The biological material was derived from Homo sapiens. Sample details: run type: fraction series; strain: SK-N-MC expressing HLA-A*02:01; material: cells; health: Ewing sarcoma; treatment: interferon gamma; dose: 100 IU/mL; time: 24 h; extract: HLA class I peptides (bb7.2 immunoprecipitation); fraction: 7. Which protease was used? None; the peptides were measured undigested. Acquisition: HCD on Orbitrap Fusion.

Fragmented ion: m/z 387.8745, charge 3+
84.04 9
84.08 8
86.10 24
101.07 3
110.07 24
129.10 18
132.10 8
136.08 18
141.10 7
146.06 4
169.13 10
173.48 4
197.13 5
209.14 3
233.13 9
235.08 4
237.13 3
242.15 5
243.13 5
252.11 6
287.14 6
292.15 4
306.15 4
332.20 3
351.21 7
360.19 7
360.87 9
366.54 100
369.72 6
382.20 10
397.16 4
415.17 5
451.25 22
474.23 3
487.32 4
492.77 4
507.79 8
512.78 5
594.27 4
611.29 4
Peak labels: 132.10 -> y1 +L; 487.32 -> y4 +VKQ; 369.72 -> y6^2 +NH; 451.25 -> y7^2 +Y; 507.79 -> y8^2 +L; 242.15 -> y2-H2O; 243.13 -> y2-NH3; 197.13 -> b2-CH4SO; 360.19 -> b3-CH4SO; 474.23 -> b4-CH4SO; 611.29 -> b5-CH4SO; 233.13 -> a2; 366.54 -> prec-CH4SO^3; 382.20 -> prec-NH3^3; 415.17 -> YNH internal; 84.04 -> imm(Q-NH3); 84.08 -> imm(K-NH3); 86.10 -> imm(L/I); 101.07 -> imm(Q); 110.07 -> imm(H); 136.08 -> imm(Y)
Likeliest peptide: M(+15.99)LYNHVKQL (confident)
PTMs: oxidation on M1
Precursor error: +0.4 ppm
Backbone bonds with an ion: 5 of 8
From protein: Exportin-5 (XPO5, Q9HAV4)
Location: 625-633
Stretches of unproven order: N4-H5, V6-Q8